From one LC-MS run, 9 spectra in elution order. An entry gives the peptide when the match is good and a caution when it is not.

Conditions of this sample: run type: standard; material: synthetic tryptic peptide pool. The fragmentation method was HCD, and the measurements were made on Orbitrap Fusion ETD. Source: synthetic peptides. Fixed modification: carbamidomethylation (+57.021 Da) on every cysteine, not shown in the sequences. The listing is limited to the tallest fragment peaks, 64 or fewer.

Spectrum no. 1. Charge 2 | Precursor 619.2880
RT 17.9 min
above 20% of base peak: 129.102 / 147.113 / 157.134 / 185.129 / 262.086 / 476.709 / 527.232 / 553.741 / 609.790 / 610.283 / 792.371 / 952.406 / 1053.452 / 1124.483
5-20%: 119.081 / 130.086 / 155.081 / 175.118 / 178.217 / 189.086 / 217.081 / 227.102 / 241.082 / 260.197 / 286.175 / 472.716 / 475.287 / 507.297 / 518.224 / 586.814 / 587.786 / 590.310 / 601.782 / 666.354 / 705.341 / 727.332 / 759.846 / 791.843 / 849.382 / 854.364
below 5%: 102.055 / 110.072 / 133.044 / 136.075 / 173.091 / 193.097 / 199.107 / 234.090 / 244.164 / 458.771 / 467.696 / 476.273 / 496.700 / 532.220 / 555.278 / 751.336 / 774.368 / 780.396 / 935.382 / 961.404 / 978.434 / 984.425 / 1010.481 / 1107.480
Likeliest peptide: IATCSDDNTLK 95%
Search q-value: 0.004
Fragment assignments: 147.11 y1+, 260.20 y2+, 475.29 y4+, 590.31 y5+, 705.34 y6+, 792.37 y7+, 952.41 y8+, 476.71 y8++, 1053.45 y9+, 527.23 y9++, 1124.48 y10+, 185.13 b2+, 286.18 b3+, 129.10 y1-H2O+, 130.09 y1-NH3+, 774.37 y7-H2O+, 935.38 y8-NH3+, 467.70 y8-H2O++, 518.22 y9-H2O++, 553.74 y10-H2O++, 157.13 a2+, 610.28 p-H2O++, 155.08 int. AT-H2O, 173.09 int. AT, 234.09 int. TC-CO, 262.09 int. TC, 133.04 immonium C(cam)

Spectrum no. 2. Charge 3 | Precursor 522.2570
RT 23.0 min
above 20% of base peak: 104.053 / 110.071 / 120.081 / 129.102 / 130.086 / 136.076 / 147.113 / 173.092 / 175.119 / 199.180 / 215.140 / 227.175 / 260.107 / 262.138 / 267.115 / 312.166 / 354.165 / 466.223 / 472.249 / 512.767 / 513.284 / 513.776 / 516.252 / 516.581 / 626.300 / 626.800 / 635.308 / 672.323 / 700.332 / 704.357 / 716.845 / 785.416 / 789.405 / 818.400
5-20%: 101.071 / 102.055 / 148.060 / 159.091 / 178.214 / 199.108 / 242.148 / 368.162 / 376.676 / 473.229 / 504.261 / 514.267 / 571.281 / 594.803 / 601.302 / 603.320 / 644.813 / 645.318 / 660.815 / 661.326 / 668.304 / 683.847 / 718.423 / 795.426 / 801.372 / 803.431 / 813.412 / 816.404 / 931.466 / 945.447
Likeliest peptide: unassigned

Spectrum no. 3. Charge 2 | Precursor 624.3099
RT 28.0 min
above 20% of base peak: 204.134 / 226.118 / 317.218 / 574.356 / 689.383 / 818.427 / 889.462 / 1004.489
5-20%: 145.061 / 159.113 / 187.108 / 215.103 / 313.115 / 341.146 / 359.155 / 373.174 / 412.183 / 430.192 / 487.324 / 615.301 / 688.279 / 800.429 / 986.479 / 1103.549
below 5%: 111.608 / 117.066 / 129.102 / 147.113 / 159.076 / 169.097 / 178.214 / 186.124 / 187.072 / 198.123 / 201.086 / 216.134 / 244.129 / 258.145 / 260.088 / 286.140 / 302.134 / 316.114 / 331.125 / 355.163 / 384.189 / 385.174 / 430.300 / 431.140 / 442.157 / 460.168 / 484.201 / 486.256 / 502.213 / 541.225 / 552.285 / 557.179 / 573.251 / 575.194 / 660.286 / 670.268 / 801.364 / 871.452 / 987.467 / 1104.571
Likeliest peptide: not identified

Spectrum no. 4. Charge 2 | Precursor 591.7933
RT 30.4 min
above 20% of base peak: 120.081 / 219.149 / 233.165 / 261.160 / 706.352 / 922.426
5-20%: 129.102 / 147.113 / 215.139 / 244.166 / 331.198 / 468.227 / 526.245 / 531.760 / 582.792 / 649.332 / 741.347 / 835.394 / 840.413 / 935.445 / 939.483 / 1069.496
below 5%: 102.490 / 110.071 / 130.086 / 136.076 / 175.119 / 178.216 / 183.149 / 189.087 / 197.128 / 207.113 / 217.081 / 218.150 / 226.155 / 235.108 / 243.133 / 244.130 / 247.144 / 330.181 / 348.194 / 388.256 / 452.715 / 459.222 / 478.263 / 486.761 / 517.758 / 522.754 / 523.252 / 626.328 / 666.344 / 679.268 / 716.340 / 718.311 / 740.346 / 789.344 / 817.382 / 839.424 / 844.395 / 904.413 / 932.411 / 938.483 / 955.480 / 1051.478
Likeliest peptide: LFSEGGNFSPK 99%
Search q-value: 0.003
Fragment assignments: 147.11 y1+, 244.17 y2+, 331.20 y3+, 478.26 y4+, 649.33 y6+, 706.35 y7+, 835.39 y8+, 922.43 y9+, 1069.50 y10+, 261.16 b2+, 348.19 b3+, 129.10 y1-H2O+, 130.09 y1-NH3+, 226.16 y2-H2O+, 817.38 y8-H2O+, 904.41 y9-H2O+, 452.72 y9-H2O++, 1051.48 y10-H2O+, 526.25 y10-H2O++, 330.18 b3-H2O+, 459.22 b4-H2O+, 233.17 a2+, 582.79 p-H2O++, 189.09 int. SE-CO, 207.11 int. FS-CO, 217.08 int. SE, 235.11 int. FS, 120.08 immonium F

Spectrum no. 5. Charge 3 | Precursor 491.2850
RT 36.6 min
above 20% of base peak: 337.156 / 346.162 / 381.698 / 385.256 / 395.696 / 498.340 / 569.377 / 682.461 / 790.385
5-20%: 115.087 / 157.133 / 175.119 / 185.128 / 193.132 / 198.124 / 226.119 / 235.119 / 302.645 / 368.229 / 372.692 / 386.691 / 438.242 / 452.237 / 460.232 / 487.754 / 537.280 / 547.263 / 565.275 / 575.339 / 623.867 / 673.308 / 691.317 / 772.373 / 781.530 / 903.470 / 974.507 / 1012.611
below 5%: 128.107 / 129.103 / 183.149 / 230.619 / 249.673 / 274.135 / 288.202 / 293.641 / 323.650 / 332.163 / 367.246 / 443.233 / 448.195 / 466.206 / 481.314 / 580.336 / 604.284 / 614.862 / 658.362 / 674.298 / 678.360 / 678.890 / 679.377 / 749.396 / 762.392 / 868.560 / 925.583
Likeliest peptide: no reliable match

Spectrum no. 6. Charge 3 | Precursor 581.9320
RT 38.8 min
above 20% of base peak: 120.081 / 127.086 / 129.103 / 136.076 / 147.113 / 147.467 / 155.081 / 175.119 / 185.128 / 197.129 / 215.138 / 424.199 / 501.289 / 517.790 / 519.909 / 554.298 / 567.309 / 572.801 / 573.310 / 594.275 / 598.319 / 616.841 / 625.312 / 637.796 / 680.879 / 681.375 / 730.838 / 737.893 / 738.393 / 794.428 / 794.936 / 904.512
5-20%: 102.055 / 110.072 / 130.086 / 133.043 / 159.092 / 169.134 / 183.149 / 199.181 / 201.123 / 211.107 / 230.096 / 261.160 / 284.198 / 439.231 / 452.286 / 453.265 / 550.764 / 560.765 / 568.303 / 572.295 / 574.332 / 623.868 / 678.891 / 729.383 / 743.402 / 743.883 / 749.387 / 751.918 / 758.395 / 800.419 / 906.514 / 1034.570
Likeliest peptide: unidentified

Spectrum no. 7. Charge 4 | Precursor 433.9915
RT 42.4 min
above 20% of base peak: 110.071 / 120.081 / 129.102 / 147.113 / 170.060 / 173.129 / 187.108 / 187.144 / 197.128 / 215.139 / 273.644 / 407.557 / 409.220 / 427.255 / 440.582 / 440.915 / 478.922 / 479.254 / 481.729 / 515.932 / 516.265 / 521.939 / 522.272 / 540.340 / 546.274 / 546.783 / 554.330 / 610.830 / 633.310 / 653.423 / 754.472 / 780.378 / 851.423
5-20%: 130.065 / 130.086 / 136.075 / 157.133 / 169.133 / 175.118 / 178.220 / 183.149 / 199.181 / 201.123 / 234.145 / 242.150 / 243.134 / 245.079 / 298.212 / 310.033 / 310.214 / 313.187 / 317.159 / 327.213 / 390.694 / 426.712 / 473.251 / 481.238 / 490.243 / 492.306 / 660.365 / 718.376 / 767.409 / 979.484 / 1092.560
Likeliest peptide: KRLQVEQAPHSSPGAK 50%
Fragment assignments: 147.11 y1+, 546.27 y6+, 273.64 y6++, 780.38 y8+, 390.69 y8++, 851.42 y9+, 979.48 y10+, 490.24 y10++, 754.47 b6+, 129.10 y1-H2O+, 130.09 y1-NH3+, 201.12 y2-NH3+, 481.24 y10-H2O++, 481.73 y10-NH3++, 110.07 immonium H

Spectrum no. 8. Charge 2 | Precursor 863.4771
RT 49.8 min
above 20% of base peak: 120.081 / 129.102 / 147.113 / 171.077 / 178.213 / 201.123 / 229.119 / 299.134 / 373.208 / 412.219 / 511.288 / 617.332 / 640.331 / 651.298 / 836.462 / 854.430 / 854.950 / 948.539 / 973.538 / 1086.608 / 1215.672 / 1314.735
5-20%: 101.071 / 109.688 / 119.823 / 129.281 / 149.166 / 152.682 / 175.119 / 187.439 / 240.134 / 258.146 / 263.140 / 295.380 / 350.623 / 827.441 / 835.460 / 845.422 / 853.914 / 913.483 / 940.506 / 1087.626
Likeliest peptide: unknown

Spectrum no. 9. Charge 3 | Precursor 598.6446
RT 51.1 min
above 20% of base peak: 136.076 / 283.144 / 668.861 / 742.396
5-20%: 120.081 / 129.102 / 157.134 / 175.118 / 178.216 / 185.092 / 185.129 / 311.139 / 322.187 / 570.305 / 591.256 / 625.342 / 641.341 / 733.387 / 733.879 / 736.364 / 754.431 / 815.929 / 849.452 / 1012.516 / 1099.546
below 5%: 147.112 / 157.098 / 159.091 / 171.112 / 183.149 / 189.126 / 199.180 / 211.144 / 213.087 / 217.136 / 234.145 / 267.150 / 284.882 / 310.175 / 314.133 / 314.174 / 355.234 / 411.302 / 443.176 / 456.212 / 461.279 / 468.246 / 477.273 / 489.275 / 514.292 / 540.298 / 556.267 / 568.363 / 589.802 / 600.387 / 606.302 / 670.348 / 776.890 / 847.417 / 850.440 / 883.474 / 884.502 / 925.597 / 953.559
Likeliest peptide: unidentified